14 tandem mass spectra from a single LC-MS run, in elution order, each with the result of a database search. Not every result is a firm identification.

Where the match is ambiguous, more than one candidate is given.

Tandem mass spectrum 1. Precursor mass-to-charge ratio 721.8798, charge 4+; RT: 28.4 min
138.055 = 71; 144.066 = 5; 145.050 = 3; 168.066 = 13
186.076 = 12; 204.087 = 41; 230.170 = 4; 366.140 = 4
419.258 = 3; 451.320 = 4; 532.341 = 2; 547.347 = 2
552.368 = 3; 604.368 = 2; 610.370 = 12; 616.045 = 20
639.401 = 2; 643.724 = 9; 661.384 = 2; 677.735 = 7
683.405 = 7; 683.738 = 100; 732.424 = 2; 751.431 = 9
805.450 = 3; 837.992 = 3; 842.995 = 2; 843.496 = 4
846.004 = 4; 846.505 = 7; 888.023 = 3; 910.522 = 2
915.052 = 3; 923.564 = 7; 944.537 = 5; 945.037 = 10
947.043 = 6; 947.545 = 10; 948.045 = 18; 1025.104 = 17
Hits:
1. (+304.21)-NLEK(+304.21)N(+1038.38)STK(+304.21) (strong, 90%)
Molecular formula: C102[13C]21H209N17[15N]6O53
Annotated peaks: 138.055 [ox HexNAc fragment]; 144.066 [ox HexNAc fragment]; 168.066 [ox HexNAc-2H2O]; 186.076 [ox HexNAc-H2O]; 204.087 [ox HexNAc]; 366.140 [ox HexHexNAc]; 419.258 [b1]; 451.320 [y1]; 532.341 [b2]; 547.347 [b4^2]; 552.368 [y2]; 604.368 [b5^2]; 616.045 [Y0^3]; 639.401 [y3]; 661.384 [b3]; 683.738 [Y1^3]; 732.424 [Y1+Fuc^3]; 751.431 [Y2^3]; 805.450 [Y3^3]; 923.564 [Y0^2]; 1025.104 [Y1^2]

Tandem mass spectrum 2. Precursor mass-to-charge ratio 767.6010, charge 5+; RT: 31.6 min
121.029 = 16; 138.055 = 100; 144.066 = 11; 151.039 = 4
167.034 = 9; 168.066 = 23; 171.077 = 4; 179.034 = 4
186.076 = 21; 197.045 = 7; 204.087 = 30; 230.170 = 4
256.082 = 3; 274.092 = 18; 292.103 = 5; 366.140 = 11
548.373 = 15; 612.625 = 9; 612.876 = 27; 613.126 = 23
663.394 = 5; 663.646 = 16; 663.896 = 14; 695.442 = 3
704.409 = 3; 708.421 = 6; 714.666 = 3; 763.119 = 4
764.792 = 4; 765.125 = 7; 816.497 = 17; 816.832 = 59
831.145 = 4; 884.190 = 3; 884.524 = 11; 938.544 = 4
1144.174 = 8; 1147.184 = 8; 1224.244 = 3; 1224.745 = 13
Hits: no reliable match

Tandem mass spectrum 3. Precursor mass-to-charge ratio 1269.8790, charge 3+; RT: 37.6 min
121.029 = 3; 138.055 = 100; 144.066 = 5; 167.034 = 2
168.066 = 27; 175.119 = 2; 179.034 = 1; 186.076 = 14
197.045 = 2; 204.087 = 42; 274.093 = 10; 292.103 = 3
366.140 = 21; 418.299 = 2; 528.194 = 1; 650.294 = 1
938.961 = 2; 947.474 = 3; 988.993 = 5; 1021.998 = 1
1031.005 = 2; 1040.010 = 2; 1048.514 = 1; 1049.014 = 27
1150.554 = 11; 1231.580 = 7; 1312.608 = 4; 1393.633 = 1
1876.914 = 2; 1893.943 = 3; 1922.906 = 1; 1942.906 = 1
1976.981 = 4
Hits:
1. (+304.21)-LQNNENN(+1913.68)ISC(+57.02)VER (strong, 90%)
Molecular formula: C143[13C]7H248N28[15N]2O81S
Annotated peaks: 138.055 [ox HexNAc fragment]; 144.066 [ox HexNAc fragment]; 168.066 [ox HexNAc-2H2O]; 175.119 [y1]; 186.076 [ox HexNAc-H2O]; 204.087 [ox HexNAc]; 274.093 [ox NeuAc-H2O]; 292.103 [ox NeuAc]; 366.140 [ox HexHexNAc]; 418.299 [b1]; 528.194 [ox Hex2HexNAc]; 650.294 [y5]; 947.474 [Y0^2]; 1049.014 [Y1^2]; 1150.554 [Y2^2]; 1231.580 [Y3^2]; 1312.608 [Y4^2]; 1393.633 [Y5^2]; 1893.943 [Y0]

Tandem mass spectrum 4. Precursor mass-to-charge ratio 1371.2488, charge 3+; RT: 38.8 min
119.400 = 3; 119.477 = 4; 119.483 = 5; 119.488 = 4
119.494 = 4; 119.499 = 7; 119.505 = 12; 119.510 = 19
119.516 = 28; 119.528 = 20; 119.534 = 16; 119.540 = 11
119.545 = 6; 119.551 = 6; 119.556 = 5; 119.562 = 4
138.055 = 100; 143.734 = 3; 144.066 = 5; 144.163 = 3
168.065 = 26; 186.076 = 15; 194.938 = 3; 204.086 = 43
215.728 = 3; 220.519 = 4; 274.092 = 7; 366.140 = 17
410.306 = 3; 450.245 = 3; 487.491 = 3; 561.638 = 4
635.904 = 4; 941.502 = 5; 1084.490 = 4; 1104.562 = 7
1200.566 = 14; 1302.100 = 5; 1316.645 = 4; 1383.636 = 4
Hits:
1. (+304.21)-EHEGAIYPDNTTDFQR with an N-glycan of about 1915 Da, composition not settled (strong, 90%)
Annotated peaks: 138.055 [ox HexNAc fragment]; 144.066 [ox HexNAc fragment]; 168.065 [ox HexNAc-2H2O]; 186.076 [ox HexNAc-H2O]; 204.086 [ox HexNAc]; 366.140 [ox HexHexNAc]; 450.245 [y3]; 941.502 [b6]; 1104.562 [b7]; 1200.566 [Y1^2]; 1302.100 [Y2^2]; 1316.645 [b9]

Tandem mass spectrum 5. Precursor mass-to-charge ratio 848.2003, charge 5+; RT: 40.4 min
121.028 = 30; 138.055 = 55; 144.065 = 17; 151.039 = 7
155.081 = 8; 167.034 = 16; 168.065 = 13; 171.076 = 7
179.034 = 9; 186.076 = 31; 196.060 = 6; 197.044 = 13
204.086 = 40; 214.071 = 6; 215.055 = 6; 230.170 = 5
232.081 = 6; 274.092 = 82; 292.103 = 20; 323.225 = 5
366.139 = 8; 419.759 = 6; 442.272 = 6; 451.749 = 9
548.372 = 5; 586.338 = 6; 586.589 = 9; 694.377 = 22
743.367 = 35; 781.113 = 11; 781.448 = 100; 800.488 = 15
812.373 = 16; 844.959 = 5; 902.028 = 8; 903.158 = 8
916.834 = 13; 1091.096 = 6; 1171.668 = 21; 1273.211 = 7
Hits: not identified

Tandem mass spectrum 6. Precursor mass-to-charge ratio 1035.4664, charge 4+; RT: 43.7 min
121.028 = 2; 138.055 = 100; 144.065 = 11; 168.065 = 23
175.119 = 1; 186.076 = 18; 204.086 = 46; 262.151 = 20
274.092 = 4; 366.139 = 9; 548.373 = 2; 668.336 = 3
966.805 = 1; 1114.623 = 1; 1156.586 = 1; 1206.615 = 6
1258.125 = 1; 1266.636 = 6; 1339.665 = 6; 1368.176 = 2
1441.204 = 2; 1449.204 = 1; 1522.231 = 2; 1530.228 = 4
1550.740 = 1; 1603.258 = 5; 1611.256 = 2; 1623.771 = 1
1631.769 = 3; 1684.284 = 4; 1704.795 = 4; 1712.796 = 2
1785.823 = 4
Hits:
1. (+304.21)-TLYRFEN(+1809.67)QTGFPPPDSR (strong, 90%)
Molecular formula: C169[13C]7H273N31[15N]2O80
Annotated peaks: 138.055 [ox HexNAc fragment]; 144.065 [ox HexNAc fragment]; 168.065 [ox HexNAc-2H2O]; 175.119 [y1]; 186.076 [ox HexNAc-H2O]; 204.086 [ox HexNAc]; 262.151 [y2]; 366.139 [ox HexHexNAc]; 668.336 [y6]; 1114.623 [b6]; 1266.636 [Y1^2]; 1339.665 [Y1+Fuc^2]; 1368.176 [Y2^2]; 1441.204 [Y2+Fuc^2]; 1449.204 [Y3^2]; 1530.228 [Y4^2]; 1611.256 [Y5^2]

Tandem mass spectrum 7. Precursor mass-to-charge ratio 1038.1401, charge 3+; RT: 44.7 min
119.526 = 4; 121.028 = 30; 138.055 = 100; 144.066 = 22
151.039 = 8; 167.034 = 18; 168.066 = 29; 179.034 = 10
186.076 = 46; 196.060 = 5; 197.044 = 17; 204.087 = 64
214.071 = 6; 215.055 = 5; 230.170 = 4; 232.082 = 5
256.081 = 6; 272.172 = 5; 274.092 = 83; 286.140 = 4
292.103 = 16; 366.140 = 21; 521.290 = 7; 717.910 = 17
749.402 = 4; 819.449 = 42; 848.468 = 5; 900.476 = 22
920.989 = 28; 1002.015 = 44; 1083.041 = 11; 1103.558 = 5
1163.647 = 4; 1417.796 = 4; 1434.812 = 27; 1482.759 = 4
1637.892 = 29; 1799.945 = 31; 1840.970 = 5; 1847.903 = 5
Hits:
1. (+304.21)-TDEVVTLTPR with O-linked sugar of composition HexNAc3Hex3NeuAc2 (+1677.587 Da); the site is not settled (strong, 90%)
Annotated peaks: 138.055 [ox HexNAc fragment]; 144.066 [ox HexNAc fragment]; 168.066 [ox HexNAc-2H2O]; 186.076 [ox HexNAc-H2O]; 204.087 [ox HexNAc]; 272.172 [y2]; 274.092 [ox NeuAc-H2O]; 292.103 [ox NeuAc]; 366.140 [ox HexHexNAc]; 521.290 [b2]; 717.910 [Y0^2]; 749.402 [b4]; 819.449 [Y1^2]; 848.468 [b5]; 1163.647 [b8]; 1434.812 [Y0]; 1637.892 [Y1]

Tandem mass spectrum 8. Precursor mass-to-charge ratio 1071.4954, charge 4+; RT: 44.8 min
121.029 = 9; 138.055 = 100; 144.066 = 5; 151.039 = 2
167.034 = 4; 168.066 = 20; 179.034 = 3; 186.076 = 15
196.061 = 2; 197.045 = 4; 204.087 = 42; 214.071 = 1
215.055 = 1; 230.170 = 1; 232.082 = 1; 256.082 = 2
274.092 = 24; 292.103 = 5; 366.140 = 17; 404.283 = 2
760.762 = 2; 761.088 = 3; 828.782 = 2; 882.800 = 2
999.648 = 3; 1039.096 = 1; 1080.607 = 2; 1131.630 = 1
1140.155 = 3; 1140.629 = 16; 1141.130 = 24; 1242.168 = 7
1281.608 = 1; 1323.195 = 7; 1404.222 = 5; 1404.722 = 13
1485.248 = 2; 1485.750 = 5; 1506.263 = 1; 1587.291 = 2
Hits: unidentified

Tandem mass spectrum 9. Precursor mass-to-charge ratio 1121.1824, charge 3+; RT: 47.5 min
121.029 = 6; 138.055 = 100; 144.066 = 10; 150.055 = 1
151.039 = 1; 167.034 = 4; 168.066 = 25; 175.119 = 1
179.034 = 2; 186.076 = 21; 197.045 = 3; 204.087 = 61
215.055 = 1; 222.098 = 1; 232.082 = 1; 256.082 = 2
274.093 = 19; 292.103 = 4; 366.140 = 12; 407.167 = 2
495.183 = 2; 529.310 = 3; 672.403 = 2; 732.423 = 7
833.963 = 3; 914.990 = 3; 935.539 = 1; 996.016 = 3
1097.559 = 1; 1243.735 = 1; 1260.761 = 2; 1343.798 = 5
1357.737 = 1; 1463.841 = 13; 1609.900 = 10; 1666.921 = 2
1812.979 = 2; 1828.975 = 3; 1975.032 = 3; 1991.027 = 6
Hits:
1. (+304.21)-N(+2100.76)LTVPGSLR (strong, 90%)
Molecular formula: C130[13C]7H230N20[15N]2O73
Annotated peaks: 138.055 [ox HexNAc fragment]; 144.066 [ox HexNAc fragment]; 168.066 [ox HexNAc-2H2O]; 175.119 [y1]; 186.076 [ox HexNAc-H2O]; 204.087 [ox HexNAc]; 274.093 [ox NeuAc-H2O]; 292.103 [ox NeuAc]; 366.140 [ox HexHexNAc]; 529.310 [y5]; 732.423 [Y1^2]; 833.963 [Y2^2]; 914.990 [Y3^2]; 996.016 [Y4^2]; 1260.761 [Y0]; 1463.841 [Y1]; 1609.900 [Y1+Fuc]; 1666.921 [Y2]; 1812.979 [Y2+Fuc]; 1828.975 [Y3]; 1991.027 [Y4]

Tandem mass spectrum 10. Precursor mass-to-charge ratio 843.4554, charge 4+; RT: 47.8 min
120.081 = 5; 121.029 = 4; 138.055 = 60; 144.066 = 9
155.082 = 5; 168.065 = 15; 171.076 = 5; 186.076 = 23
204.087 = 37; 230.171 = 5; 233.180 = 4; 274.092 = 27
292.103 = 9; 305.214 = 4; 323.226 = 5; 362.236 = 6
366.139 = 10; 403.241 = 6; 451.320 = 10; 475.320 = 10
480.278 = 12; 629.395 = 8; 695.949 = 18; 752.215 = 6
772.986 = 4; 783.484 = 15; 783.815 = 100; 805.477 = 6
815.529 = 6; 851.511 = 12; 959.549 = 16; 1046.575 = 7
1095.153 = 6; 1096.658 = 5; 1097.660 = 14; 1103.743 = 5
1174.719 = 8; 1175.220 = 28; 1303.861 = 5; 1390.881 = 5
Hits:
1. (+304.21)-IGPK(+304.21)VSLSPGPEQK(+304.21) + O-linked sugar of composition HexNAc2Hex2NeuAc1 (+1021.360 Da) (site open) (strong, 90%)
Annotated peaks: 138.055 [ox HexNAc fragment]; 144.066 [ox HexNAc fragment]; 155.082 [int(GP)]; 168.065 [ox HexNAc-2H2O]; 186.076 [ox HexNAc-H2O]; 204.087 [ox HexNAc]; 274.092 [ox NeuAc-H2O]; 292.103 [ox NeuAc]; 305.214 [cleaved tag]; 366.139 [ox HexHexNAc]; 403.241 [y4^2]; 451.320 [y1]; 475.320 [b2]; 480.278 [y6^2]; 695.949 [b8^2]; 772.986 [b10^2]; 783.815 [Y0^3]; 805.477 [y4]; 851.511 [Y1^3]; 959.549 [y6]; 1046.575 [y7]; 1103.743 [b5]; 1175.220 [Y0^2]; 1303.861 [b7]; 1390.881 [b8]

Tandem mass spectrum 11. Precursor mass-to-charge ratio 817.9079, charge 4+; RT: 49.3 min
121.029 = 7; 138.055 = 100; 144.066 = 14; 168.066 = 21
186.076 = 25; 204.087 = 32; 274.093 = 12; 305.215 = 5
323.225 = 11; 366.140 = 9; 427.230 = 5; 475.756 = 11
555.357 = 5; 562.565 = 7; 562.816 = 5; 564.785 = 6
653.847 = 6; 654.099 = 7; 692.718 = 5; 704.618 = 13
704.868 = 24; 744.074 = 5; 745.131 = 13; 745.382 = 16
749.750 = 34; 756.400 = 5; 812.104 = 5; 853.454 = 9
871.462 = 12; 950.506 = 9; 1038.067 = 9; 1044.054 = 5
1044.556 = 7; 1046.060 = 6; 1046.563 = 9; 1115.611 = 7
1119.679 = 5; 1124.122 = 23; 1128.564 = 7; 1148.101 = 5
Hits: unassigned

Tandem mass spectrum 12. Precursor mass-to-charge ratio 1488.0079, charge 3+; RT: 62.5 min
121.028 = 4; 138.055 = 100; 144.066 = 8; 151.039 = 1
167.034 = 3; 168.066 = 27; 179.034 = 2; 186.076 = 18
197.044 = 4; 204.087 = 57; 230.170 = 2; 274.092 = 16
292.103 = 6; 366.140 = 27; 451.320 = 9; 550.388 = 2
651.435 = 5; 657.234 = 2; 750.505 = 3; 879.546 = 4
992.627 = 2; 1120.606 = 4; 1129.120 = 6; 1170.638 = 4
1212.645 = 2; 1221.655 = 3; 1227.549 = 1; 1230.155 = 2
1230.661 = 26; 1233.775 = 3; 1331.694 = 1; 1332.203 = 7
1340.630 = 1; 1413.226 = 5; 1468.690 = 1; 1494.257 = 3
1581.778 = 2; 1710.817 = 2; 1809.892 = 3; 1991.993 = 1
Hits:
1. (+304.21)-N(+2204.77)TTC(+57.02)QDLQIEVTVK(+304.21) (strong, 90%)
Molecular formula: C168[13C]14H303N27[15N]4O93S
Annotated peaks: 138.055 [ox HexNAc fragment]; 144.066 [ox HexNAc fragment]; 168.066 [ox HexNAc-2H2O]; 186.076 [ox HexNAc-H2O]; 204.087 [ox HexNAc]; 274.092 [ox NeuAc-H2O]; 292.103 [ox NeuAc]; 366.140 [ox HexHexNAc]; 451.320 [y1]; 550.388 [y2]; 651.435 [y3]; 657.234 [ox HexHexNAcNeuAc]; 750.505 [y4]; 879.546 [y5]; 992.627 [y6]; 1129.120 [Y0^2]; 1230.661 [Y1^2]; 1233.775 [y8]; 1332.203 [Y2^2]; 1413.226 [Y3^2]; 1494.257 [Y4^2]

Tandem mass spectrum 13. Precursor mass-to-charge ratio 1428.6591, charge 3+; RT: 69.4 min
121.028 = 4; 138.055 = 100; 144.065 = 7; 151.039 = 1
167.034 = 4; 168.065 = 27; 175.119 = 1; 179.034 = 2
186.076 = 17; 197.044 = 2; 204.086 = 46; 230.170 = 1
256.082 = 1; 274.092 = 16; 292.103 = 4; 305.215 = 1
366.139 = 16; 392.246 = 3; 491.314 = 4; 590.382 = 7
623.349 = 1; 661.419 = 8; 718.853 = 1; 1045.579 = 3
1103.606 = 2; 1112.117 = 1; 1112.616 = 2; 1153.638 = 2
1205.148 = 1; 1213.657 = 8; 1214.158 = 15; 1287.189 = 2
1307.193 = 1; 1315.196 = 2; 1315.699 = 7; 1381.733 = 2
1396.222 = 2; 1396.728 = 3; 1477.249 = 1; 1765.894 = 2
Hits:
1. (+304.21)-SVVAPATDGGLNLTSTFLR with an N-glycan of about 2061 Da, composition not settled (strong, 90%)
Annotated peaks: 138.055 [ox HexNAc fragment]; 144.065 [ox HexNAc fragment]; 168.065 [ox HexNAc-2H2O]; 175.119 [y1]; 186.076 [ox HexNAc-H2O]; 204.086 [ox HexNAc]; 305.215 [cleaved tag]; 366.139 [ox HexHexNAc]; 392.246 [b1]; 491.314 [b2]; 590.382 [b3]; 623.349 [y5]; 661.419 [b4]; 1045.579 [b8]; 1112.117 [Y0^2]; 1112.616 [Y0^2 isotope]; 1213.657 [Y1^2]; 1214.158 [Y1^2 isotope]; 1315.196 [Y2^2]; 1315.699 [Y2^2 isotope]; 1396.222 [Y3^2]; 1396.728 [Y3^2 isotope]; 1477.249 [Y4^2]

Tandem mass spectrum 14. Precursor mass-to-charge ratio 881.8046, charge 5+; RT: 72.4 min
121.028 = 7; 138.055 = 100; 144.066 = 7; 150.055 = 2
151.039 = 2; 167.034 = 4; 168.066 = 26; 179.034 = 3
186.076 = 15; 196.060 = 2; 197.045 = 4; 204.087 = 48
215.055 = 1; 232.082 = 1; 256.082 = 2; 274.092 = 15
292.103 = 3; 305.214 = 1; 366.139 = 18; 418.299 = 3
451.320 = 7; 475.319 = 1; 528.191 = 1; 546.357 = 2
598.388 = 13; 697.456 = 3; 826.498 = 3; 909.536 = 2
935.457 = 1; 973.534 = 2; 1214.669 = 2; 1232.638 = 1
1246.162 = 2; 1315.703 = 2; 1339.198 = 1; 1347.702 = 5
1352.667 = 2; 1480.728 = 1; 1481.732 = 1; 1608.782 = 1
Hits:
1. (+304.21)-LGAC(+57.02)N(+1913.68)DTLQQLM(+15.99)EVFK(+304.21) (strong, 90%)
Molecular formula: C169[13C]14H300N28[15N]4O86S2
Annotated peaks: 138.055 [ox HexNAc fragment]; 144.066 [ox HexNAc fragment]; 168.066 [ox HexNAc-2H2O]; 186.076 [ox HexNAc-H2O]; 204.087 [ox HexNAc]; 274.092 [ox NeuAc-H2O]; 292.103 [ox NeuAc]; 305.214 [cleaved tag]; 366.139 [ox HexHexNAc]; 418.299 [b1]; 451.320 [y1]; 475.319 [b2]; 528.191 [ox Hex2HexNAc]; 546.357 [b3]; 598.388 [y2]; 697.456 [y3]; 826.498 [y4]; 909.536 [y5-CH4SO]; 935.457 [b6]; 973.534 [y5]; 1214.669 [y7]; 1246.162 [Y0^2]; 1347.702 [Y1^2]

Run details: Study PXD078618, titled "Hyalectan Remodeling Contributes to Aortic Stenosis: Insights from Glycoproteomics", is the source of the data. The sample was taken from Homo sapiens. Experimental condition: material: aortic valve leaflet; extract: guanidine HCl extract, glycopeptide enriched (HILIC-Z); multiplexed groups: control valve, noncalcified and calcified regions of diseased valve, pooled reference. The proteins had been digested by trypsin. These are HCD spectra acquired on Orbitrap Ascend.